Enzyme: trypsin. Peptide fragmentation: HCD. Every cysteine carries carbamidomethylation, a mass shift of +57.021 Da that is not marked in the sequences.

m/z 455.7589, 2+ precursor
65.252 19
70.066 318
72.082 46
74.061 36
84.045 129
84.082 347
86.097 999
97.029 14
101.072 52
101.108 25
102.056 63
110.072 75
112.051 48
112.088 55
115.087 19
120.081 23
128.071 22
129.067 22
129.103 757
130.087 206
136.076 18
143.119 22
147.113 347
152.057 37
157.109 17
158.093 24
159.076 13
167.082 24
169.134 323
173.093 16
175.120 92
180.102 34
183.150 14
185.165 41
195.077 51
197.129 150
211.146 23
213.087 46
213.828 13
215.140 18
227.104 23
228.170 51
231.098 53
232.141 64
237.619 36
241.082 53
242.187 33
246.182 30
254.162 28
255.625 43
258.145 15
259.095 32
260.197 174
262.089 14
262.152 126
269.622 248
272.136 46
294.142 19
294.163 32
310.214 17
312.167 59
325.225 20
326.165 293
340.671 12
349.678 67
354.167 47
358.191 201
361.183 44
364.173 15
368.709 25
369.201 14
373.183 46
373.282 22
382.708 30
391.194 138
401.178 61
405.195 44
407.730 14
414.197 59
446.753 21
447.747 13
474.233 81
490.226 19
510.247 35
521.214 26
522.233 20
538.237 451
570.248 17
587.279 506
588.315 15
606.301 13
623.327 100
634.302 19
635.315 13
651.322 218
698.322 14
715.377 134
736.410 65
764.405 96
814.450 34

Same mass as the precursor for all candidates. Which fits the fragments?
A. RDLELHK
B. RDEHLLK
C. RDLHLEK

B fits best. The number of matched b and y ions is 4 for A, 11 for B and 4 for C.

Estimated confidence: 0.90
Peak labels: y1 at 147.113; y2 at 260.197; y3 at 373.282; b2 at 272.136; b3 at 401.178; b4 at 538.237; b4^2+ at 269.622; b5 at 651.322; b5^2+ at 326.165; b6 at 764.405; b6^2+ at 382.708; y1-H2O at 129.103; y1-NH3 at 130.087; y2-H2O at 242.187; b4-NH3 at 521.214; a3 at 373.183; a5 at 623.327; a6 at 736.410; prec-H2O^2+ at 446.753; immonium E-H2O at 84.045; immonium K-NH3 at 84.082; immonium L/I at 86.097; immonium K at 101.108; immonium E at 102.056; immonium H at 110.072; immonium R-NH3 at 112.088